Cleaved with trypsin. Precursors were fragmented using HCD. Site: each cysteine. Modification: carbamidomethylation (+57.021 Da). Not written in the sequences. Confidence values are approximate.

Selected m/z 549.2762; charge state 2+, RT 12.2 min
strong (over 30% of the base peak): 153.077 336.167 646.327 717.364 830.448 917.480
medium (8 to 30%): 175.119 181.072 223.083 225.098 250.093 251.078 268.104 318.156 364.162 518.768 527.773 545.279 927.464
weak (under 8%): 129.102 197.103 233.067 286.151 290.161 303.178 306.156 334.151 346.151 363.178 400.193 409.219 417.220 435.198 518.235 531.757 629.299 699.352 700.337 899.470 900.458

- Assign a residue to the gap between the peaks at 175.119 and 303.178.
  They sit 128.059 apart, and that matches glutamine (Q) (residue mass 128.059).

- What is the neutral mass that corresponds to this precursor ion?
  That works out to 1096.538 Da: (m/z − 1.00728) × 2.

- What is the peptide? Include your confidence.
  [Carbamyl]-HSLATQNQR
Chance of being right: 99%

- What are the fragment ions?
  153.077 a1, 175.119 y1, 181.072 b1, 250.093 b2-H2O, 268.104 b2, 286.151 y2-NH3, 303.178 y2, 363.178 b3-H2O, 400.193 y3-NH3, 417.220 y3, 545.279 y4, 629.299 y5-NH3, 646.327 y5, 699.352 y6-H2O, 700.337 y6-NH3, 717.364 y6, 830.448 y7, 899.470 y8-H2O, 900.458 y8-NH3, 917.480 y8

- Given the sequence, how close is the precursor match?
  m/z calculated: 549.2760. Resulting error: +0.4 ppm.

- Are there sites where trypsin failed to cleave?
  Zero.

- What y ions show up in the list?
  y1, y2, y3, y4, y5, y6, y7 and y8.